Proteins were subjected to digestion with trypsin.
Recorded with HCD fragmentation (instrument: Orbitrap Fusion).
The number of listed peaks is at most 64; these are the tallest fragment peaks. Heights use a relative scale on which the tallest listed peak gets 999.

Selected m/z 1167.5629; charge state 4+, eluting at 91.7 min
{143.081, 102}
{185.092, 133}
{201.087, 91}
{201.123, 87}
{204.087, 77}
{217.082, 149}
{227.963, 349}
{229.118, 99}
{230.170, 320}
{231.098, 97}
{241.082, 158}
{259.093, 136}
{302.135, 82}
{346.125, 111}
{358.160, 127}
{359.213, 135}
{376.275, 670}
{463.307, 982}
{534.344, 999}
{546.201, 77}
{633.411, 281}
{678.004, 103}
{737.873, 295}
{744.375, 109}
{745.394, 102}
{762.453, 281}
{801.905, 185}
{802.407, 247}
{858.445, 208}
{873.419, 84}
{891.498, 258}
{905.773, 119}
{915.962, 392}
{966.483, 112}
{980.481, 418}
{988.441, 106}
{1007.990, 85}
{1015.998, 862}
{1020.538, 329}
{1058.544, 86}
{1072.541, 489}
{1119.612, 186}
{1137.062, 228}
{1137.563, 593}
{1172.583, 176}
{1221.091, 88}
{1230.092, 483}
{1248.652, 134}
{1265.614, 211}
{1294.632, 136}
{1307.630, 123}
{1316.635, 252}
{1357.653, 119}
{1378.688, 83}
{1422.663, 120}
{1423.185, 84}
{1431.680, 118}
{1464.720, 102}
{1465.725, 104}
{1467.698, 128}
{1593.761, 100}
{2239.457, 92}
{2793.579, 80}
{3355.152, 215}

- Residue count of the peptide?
  Residue count: 36.

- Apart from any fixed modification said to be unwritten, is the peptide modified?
  Yes. Present: a TMT 6/10/11-plex tag on the N-terminus, a TMT 6/10/11-plex tag on K8 and a TMT 6/10/11-plex tag on K36.

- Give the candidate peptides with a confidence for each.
  (+229.16)-EQQEEDEK(+229.16)QLDEAIEADATTEAAAESEEVEEEVASK(+229.16)
How sure: secure

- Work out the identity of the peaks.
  {"internal AA": 143.081, "internal EA": 201.087, "internal LD-CO": 201.123, "internal ES": 217.082, "internal LD": 229.118, "cleaved tag": 230.170, "internal TE": 231.098, "internal EE-H2O": 241.082, "internal EE": 259.093, "internal TEA": 302.135, "internal ESE": 346.125, "internal LDE": 358.160, "b1": 359.213, "y1": 376.275, "y2": 463.307, "y3": 534.344, "y4": 633.411, "b8++": 737.873, "b4": 744.375, "y5": 762.453, "b9++": 801.905, "b9++ isotope": 802.407, "b10++": 858.445, "b5": 873.419, "y6": 891.498, "b11++": 915.962, "b12++": 980.481, "b6": 988.441, "b13++": 1015.998, "y7": 1020.538, "b14++": 1072.541, "y8": 1119.612, "b15++": 1137.062, "b15++ isotope": 1137.563, "b16++": 1172.583, "b17-H2O++": 1221.091, "b17++": 1230.092, "y9": 1248.652, "b18++": 1265.614, "b19-NH3++": 1307.630, "b20-H2O++": 1357.653, "b21-NH3++": 1422.663, "y11": 1464.720, "y11 isotope": 1465.725, "y12": 1593.761}

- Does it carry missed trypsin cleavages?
  Uncut after K8; total 1.

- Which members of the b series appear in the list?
  b1, b4, b5, b6, b8, b9, b10, b11, b12, b13, b14, b15, b16, b17 and b18.

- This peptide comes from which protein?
  LD11307p (Dmel\CG8545, A1Z909), residues 647 to 682 (other genes whose proteins hold it: 1).

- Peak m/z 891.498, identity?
  m/z 891.498 is assigned as y6, that is, the last 6 residues (EEVASK), charge 1+.